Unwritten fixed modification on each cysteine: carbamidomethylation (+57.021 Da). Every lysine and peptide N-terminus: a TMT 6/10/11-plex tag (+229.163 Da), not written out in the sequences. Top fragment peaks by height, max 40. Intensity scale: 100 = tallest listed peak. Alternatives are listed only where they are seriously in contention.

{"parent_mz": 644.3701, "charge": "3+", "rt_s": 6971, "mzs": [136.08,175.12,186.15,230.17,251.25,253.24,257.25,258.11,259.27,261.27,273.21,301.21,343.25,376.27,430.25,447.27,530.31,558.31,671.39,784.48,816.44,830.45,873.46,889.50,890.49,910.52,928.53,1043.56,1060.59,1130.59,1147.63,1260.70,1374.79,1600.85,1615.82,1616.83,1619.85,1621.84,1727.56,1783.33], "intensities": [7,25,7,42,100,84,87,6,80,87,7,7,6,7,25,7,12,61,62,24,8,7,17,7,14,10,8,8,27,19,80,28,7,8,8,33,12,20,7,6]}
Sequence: AEQLISGLGGEKDR (confidence 0.99)
Modifications: only the fixed ones
Elemental formula: C77[13C]8H145N21[15N]2O27
Bonds covered: 9 of 13
Protein match: Dynein heavy chain, axonemal (MGAL_10B002920, A0A8B6BVQ6)
Residues the ladder does not order: G9-D13
Fragment annotation:
mz,ion
175.12,y1
230.17,intact tag
258.11,internal EQ
273.21,a1
301.21,b1
430.25,b2
530.31,a3
558.31,b3
671.39,b4
784.48,b5
816.44,y5-NH3
873.46,y6-NH3
890.49,y6
910.52,b7-H2O
928.53,b7
1043.56,y8-NH3
1060.59,y8
1130.59,y9-NH3
1147.63,y9
1260.70,y10

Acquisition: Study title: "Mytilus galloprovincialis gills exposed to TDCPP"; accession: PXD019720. Derived from Mytilus galloprovincialis. Sample conditions: run type: fraction series; material: gills; mixed conditions: control, solvent control (acetone) and TDCPP 10 µg/L at 7 and 28 days; extract: high pH reversed-phase peptide fraction; fraction: fraction 5. The digestion used trypsin. The peptides were measured on LTQ Orbitrap Elite.